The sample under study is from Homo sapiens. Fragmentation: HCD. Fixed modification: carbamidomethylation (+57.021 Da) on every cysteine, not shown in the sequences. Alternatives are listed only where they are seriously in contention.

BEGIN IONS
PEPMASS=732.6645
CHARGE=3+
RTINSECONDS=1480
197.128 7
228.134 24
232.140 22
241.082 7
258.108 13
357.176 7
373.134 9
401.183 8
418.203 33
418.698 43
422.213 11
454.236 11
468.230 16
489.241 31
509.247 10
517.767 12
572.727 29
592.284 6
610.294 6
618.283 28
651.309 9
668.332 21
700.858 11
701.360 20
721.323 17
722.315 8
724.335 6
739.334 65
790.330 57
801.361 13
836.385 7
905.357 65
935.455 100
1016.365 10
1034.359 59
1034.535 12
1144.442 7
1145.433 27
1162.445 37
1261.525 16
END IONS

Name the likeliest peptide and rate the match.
{"NAVHSTEPVVQEN[Deamidated]GDEAGEGR": "confident, 99%"}

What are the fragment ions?
internal PV 197.128, internal VQ 228.134, y2 232.140, internal QE 258.108, internal VQE 357.176, internal QEN[Deamidated] 373.134, y4 418.203, b8(2+) 418.698, b4 422.213, b9(2+) 468.230, y5 489.241, b5 509.247, b10(2+) 517.767, y11-H2O(2+) 572.727, b6-H2O 592.284, b6 610.294, y6 618.283, b7-H2O 721.323, b7-NH3 722.315, b7 739.334, y8 790.330, b8 836.385, y9 905.357, b9 935.455, y11-H2O 1144.442, y11-NH3 1145.433, y12 1261.525

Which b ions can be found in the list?
b4, b5, b6, b7, b8, b9 and b10.

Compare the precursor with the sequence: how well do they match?
The mass error is -0.5 ppm, as the calculated m/z is 732.6648.